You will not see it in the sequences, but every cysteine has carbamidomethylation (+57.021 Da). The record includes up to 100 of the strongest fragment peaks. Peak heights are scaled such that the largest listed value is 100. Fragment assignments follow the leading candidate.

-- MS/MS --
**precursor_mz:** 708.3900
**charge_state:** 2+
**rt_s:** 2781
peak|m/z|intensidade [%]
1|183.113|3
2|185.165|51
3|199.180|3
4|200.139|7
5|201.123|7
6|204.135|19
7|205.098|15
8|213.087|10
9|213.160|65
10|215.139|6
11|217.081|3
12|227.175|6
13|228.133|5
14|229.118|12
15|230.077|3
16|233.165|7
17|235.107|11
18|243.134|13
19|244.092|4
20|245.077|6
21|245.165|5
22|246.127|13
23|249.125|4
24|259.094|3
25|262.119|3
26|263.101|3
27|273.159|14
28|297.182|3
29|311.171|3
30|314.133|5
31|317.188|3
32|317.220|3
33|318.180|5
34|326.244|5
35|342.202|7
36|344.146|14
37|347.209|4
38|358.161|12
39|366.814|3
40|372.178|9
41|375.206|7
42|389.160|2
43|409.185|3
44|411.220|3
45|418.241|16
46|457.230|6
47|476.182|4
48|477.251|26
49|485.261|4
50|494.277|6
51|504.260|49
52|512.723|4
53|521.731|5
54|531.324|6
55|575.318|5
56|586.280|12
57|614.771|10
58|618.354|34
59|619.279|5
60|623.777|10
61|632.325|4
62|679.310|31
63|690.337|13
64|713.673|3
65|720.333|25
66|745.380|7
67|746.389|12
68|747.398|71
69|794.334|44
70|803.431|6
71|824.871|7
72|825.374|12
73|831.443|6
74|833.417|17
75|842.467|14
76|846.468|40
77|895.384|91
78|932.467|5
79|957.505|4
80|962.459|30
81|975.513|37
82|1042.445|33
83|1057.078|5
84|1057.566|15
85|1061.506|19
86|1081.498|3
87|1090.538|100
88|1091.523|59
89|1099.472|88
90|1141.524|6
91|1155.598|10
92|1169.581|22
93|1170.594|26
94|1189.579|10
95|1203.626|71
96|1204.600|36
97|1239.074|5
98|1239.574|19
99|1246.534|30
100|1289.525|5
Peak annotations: 185.165 [a2], 213.160 [b2], 326.244 [b3], 342.202 [internal-LID], 344.146 [internal-DEV], 358.161 [internal-IDE], 418.241 [y4], 457.230 [internal-IDEV], 531.324 [y5], 618.354 [y6], 747.398 [y7], 846.468 [y8], 957.505 [y9-18], 975.513 [y9], 1090.538 [y10], 1203.626 [y11]
Candidate: VLIDEVESLTAAR, probability 0.99
Modified residues: none | Chemical formula: C61H106N16O22 | Monoisotopic mass: 1414.7668 Da | Precursor error: -0.9 ppm | Cleavages seen: 8 of 12

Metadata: Material from Homo sapiens was analysed. Spectra were acquired by HCD fragmentation.